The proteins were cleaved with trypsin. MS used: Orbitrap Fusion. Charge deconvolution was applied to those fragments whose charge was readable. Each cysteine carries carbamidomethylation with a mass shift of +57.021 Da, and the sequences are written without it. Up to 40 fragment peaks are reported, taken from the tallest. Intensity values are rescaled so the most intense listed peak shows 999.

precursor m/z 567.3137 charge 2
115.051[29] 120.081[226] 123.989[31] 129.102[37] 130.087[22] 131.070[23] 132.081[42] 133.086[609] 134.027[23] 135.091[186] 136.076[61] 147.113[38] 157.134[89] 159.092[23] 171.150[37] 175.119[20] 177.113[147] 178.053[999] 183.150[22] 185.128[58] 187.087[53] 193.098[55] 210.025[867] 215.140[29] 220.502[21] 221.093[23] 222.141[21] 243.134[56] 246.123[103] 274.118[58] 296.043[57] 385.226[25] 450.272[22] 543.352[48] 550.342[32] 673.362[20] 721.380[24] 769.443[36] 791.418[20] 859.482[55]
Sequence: ALEVEAAGFVK (90%)
Modified residues: none; Molecular formula: C52H84N12O16; Calculated monoisotopic mass: 1132.6128 Da; Mass error: +0.0 ppm; Share of listed intensity explained: 12%; Observed mass: 1132.613 Da
What each peak is:
immonium F: 120.081
y1-H2O: 129.102
y1-NH3: 130.087
y1: 147.113
a2: 157.134
b2: 185.128
y4: 450.272
y7: 721.380